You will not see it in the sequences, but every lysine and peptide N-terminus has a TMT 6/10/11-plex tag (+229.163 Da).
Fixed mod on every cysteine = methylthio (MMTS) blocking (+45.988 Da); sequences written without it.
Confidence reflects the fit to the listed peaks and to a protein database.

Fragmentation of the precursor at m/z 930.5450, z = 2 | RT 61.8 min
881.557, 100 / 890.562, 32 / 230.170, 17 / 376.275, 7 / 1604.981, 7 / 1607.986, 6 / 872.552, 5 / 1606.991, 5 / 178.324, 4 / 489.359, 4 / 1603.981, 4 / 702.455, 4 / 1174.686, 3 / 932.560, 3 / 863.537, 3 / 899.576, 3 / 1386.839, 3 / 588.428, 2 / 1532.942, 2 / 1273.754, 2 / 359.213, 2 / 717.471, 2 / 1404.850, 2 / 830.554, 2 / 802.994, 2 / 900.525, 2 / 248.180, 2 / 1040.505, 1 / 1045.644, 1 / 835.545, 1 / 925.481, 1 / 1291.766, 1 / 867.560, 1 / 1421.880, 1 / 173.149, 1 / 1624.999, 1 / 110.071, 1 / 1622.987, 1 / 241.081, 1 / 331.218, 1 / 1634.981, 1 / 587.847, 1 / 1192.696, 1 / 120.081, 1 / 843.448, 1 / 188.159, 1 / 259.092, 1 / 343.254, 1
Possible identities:
- EFKS(ph)IEVLK (very strong)
Mods: phosphorylation on S4
Chemical formula: C75[13C]12H146N14[15N]3O24P
Theoretical neutral mass: 1859.0778 Da
Error: -1.3 ppm
Explained intensity: 65%
Bonds covered: 7 of 8
Species: Mus musculus
Peaks accounted for:
881.557, 100 "parent-H3PO4++" / 890.562, 32 "none" / 230.170, 17 "cleaved tag" / 376.275, 7 "y1+" / 1604.981, 7 "none" / 1607.986, 6 "none" / 872.552, 5 "none" / 1606.991, 5 "none" / 178.324, 4 "none" / 489.359, 4 "y2+" / 1603.981, 4 "none" / 702.455, 4 "y8-H3PO4++" / 1174.686, 3 "b6-H3PO4+" / 932.560, 3 "b4-H3PO4+" / 863.537, 3 "b3+" / 899.576, 3 "y6-H3PO4+" / 1386.839, 3 "b8-H3PO4+" / 588.428, 2 "y3+" / 1532.942, 2 "none" / 1273.754, 2 "b7-H3PO4+" / 359.213, 2 "b1+" / 717.471, 2 "y4+" / 1404.850, 2 "none" / 830.554, 2 "y5+" / 802.994, 2 "none" / 900.525, 2 "none" / 248.180, 2 "none" / 1040.505, 1 "none" / 1045.644, 1 "b5-H3PO4+" / 835.545, 1 "a3+" / 925.481, 1 "none" / 1291.766, 1 "none" / 867.560, 1 "none" / 1421.880, 1 "none" / 173.149, 1 "none" / 1624.999, 1 "none" / 110.071, 1 "none" / 1622.987, 1 "none" / 241.081, 1 "none" / 331.218, 1 "a1+" / 1634.981, 1 "none" / 587.847, 1 "b6-H3PO4++" / 1192.696, 1 "none" / 120.081, 1 "immonium F" / 843.448, 1 "none" / 188.159, 1 "none" / 259.092, 1 "none" / 343.254, 1 "none"

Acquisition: The sample was taken from Mus musculus. Digestion: trypsin. MS/MS acquired on Orbitrap Fusion Lumos.